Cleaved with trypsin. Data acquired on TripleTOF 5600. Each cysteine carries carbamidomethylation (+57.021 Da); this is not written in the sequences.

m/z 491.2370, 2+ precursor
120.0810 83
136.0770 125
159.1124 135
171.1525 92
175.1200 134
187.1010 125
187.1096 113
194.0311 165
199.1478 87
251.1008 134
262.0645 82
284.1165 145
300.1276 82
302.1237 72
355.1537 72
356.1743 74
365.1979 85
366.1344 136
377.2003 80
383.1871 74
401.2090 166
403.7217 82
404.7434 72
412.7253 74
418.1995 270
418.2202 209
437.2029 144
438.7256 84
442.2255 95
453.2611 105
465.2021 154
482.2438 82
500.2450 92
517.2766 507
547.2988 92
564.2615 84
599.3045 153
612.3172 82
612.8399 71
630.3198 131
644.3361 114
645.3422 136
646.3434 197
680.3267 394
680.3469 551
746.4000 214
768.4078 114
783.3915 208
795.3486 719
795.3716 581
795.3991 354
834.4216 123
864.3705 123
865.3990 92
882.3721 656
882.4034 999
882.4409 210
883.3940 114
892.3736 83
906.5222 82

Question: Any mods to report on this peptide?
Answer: No, none to report.

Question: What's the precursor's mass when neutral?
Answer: It comes to 980.459 Da, via (m/z − 1.00728) × 2.

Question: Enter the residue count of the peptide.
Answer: Residues: 8.

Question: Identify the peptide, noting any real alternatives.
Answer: {"VSDYVQDR": "99%"}

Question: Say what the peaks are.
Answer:
882.4034: y7
795.3716: y6
680.3469: y5
517.2766: y4
418.1995: y3
465.2021: b4
437.2029: a4
366.1344: internal SDY
159.1124: a2
175.1200: y1
136.0770: Imm-Y
187.1096: b2
500.2450: y4-NH3
564.2615: b5